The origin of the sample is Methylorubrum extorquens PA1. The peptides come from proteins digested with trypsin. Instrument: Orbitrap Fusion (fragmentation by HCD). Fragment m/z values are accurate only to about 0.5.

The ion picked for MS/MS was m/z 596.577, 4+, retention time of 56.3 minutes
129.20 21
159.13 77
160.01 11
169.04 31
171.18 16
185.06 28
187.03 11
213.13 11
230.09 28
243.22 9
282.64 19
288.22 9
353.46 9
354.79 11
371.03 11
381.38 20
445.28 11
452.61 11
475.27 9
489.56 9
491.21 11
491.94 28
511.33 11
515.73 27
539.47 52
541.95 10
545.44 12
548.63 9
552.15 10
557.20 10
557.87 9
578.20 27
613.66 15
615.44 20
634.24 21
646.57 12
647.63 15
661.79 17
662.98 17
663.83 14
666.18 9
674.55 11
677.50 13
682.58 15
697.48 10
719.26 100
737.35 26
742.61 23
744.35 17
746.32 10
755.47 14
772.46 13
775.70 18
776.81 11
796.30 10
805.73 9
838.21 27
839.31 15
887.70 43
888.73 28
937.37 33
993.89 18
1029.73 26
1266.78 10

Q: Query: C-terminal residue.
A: Lysine, i.e. K.

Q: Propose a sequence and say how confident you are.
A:
  TGAPAIVVSDERDALLETGGGVKK	99%

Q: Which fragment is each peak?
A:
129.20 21 y1-H2O
159.13 77 b2
160.01 11 none
169.04 31 none
171.18 16 none
185.06 28 none
187.03 11 none
213.13 11 none
230.09 28 b3
243.22 9 none
282.64 19 none
288.22 9 none
353.46 9 none
354.79 11 none
371.03 11 none
381.38 20 none
445.28 11 none
452.61 11 none
475.27 9 none
489.56 9 none
491.21 11 none
491.94 28 y14+++
511.33 11 b6
515.73 27 none
539.47 52 none
541.95 10 none
545.44 12 y6
548.63 9 none
552.15 10 none
557.20 10 none
557.87 9 none
578.20 27 none
613.66 15 none
615.44 20 none
634.24 21 none
646.57 12 y7
647.63 15 b13-H2O++
661.79 17 none
662.98 17 y19+++
663.83 14 none
666.18 9 none
674.55 11 none
677.50 13 none
682.58 15 none
697.48 10 none
719.26 100 none
737.35 26 y14++
742.61 23 none
744.35 17 none
746.32 10 none
755.47 14 none
772.46 13 none
775.70 18 y8
776.81 11 y8 M+1
796.30 10 none
805.73 9 none
838.21 27 y16++
839.31 15 none
887.70 43 y17++
888.73 28 none
937.37 33 y18++
993.89 18 y19++
1029.73 26 none
1266.78 10 none

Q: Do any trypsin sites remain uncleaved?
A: 2 skipped, after R12 and K23.

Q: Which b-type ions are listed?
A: b2, b3 and b6.

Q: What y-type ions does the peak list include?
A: y6, y7, y8, y14, y16, y17, y18 and y19.